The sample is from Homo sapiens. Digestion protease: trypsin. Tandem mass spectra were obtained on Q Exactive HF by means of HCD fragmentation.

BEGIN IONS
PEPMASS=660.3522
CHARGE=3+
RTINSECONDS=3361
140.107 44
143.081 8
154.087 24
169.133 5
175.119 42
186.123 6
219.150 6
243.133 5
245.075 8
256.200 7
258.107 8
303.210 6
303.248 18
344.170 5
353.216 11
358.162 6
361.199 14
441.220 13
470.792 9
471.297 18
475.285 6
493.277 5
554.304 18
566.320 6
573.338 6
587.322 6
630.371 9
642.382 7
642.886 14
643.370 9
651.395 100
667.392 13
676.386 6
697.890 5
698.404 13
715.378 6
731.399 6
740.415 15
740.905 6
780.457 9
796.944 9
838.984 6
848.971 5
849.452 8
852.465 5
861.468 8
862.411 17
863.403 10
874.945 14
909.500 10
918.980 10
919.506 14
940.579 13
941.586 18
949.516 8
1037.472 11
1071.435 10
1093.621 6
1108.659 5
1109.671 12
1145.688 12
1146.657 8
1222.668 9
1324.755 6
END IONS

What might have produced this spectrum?
AADEIEKEK(prop)ELLIHER (probable)

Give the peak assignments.
b2 143.08
y1 175.12
b3 258.11
y3 441.22
internal-LIHE 493.28
y4 554.30
y5 667.39
y11-H2O++ 731.40
y11++ 740.42
y6 780.46
y12++ 796.94
y13-H2O++ 852.47
y13++ 861.47
y7 909.50
y14++ 918.98
y8 1093.62
y9 1222.67

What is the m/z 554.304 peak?
m/z 554.304, ion y4, the last 4 residues (IHER), charge 1+.